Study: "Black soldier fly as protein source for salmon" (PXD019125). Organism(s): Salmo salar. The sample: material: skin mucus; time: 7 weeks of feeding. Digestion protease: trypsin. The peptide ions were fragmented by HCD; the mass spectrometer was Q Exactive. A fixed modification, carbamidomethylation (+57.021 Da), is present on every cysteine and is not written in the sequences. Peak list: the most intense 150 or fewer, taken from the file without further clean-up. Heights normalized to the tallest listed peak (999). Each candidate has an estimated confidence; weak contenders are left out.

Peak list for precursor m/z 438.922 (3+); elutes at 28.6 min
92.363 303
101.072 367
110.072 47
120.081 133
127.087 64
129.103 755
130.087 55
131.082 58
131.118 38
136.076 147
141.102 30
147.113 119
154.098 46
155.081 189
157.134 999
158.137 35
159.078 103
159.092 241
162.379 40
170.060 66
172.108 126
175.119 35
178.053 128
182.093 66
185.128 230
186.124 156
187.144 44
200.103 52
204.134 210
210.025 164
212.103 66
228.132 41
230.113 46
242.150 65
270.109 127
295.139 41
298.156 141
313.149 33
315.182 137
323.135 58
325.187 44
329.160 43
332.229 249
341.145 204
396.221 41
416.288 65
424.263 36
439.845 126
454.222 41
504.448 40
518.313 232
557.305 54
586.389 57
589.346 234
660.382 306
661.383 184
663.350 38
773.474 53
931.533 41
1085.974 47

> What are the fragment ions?
m/z 147.11: y1
m/z 204.13: y2
m/z 332.23: y3
m/z 518.31: y4
m/z 589.35: y5
m/z 660.38: y6
m/z 773.47: y7
m/z 931.53: y9
m/z 185.13: b2
m/z 129.10: y1-18
m/z 130.09: y1-17
m/z 186.12: y2-18
m/z 557.31: y11-17(2+)
m/z 157.13: a2
m/z 131.08: AS-28 internal
m/z 159.08: AS internal
m/z 172.11: QA-28 internal
m/z 200.10: QA internal
m/z 212.10: ASA-18 internal
m/z 230.11: ASA internal
m/z 242.15: LQ internal
m/z 315.18: WK internal
m/z 329.16: AAW internal
m/z 101.07: imm Q
m/z 159.09: imm W
m/z 158.14: a2 isotope
m/z 661.38: y6 isotope

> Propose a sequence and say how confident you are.
1. ALQASALAAWKGK - firm

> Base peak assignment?
m/z 157.134: a2, the first 2 residues (AL), charge 1+, minus CO.